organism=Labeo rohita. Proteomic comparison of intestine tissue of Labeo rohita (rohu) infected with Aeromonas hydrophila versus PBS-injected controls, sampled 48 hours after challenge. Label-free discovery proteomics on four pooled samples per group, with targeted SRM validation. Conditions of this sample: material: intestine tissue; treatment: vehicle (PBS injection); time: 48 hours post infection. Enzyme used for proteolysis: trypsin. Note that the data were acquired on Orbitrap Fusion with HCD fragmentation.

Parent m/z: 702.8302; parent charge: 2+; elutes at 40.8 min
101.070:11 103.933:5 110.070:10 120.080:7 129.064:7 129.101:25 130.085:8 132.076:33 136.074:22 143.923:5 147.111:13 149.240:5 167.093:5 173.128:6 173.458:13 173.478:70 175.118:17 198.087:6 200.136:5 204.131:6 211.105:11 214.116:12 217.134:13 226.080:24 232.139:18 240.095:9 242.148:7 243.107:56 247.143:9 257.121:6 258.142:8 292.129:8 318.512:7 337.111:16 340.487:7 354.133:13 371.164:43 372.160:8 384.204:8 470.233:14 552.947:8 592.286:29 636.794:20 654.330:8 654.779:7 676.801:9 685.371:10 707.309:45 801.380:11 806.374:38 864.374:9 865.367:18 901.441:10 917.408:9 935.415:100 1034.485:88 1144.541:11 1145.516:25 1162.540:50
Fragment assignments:
y1 175.118
y2 232.139
y5 592.286
y6 707.309
y7 806.374
y8 935.415
y9 1034.485
y10 1162.540
b2 243.107
b3 371.164
b4 470.233
y8-H2O 917.408
y10-H2O 1144.541
y10-NH3 1145.516
y11-H2O^2 636.794
b2-NH3 226.080
internal QQ 257.121
internal SIG 258.142
Imm-Q 101.070
Candidate: NQQVEVDC[Carbamidomethyl]SIGR (very high, 99%)
PTMs: carbamidomethylation on C8
Chemical formula: C55H93N19O22S
Monoisotopic mass: 1403.6463 Da
Precursor mass error: -0.3 ppm
Bonds covered: 8 of 11
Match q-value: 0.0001
Organism: Labeo rohita
Observed mass: 1403.646 Da
Residues whose order the peaks leave open: N1-Q2, C8-I10